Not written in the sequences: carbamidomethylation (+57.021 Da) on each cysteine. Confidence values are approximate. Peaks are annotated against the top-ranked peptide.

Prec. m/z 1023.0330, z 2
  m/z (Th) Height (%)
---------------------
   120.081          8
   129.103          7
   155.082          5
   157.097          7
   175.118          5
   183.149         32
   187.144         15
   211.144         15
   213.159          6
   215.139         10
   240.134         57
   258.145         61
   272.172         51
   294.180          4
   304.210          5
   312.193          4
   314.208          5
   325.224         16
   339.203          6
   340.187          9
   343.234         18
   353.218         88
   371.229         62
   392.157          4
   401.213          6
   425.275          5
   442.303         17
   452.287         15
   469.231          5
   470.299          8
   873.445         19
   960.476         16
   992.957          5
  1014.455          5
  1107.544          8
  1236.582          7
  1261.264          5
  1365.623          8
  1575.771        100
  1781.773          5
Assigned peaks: 175.118 y1 +R, 272.172 y2 +P, 401.213 y3 +E, 873.445 y7, 960.476 y8 +S, 1107.544 y9 +F, 1236.582 y10 +E, 1365.623 y11 +E, 1575.771 y13 +PI, 157.097 b2 +GV, 258.145 b3 +T, 371.229 b4 +L, 470.299 b5 +V, 240.134 b3-H2O, 353.218 b4-H2O, 452.287 b5-H2O, 129.103 a2, 343.234 a4, 442.303 a5, 183.149 int PI-CO, 187.144 int TL-CO, 211.144 int PI, 213.159 int LV, 215.139 int TL, 314.208 int VTL, 340.187 int PIE, 469.231 int PIEE, 120.081 Imm-F
Putative IDs:
1) GVTLVPIEEFSPEFVEPR - confident, 99%
Formula: C95H145N21O29
Calculated mass: 2044.0517 Da
Mass error: -0.1 ppm
Explained intensity: 90%
Cleavages seen: 12 of 17
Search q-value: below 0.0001
Source protein: Laminin subunit alpha-5 (LAMA5, O15230)
Taxon: Homo sapiens
Termini: one end was not made by the enzyme

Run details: The sample derives from Homo sapiens. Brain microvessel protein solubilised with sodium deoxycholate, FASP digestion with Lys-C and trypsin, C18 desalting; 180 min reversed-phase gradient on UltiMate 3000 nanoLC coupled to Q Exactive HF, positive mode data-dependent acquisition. Sample details: material: brain microvessels; extract: tryptic peptides (FASP). Cleaved with trypsin. The measurements used Q Exactive HF as the mass spectrometer and HCD for fragmentation.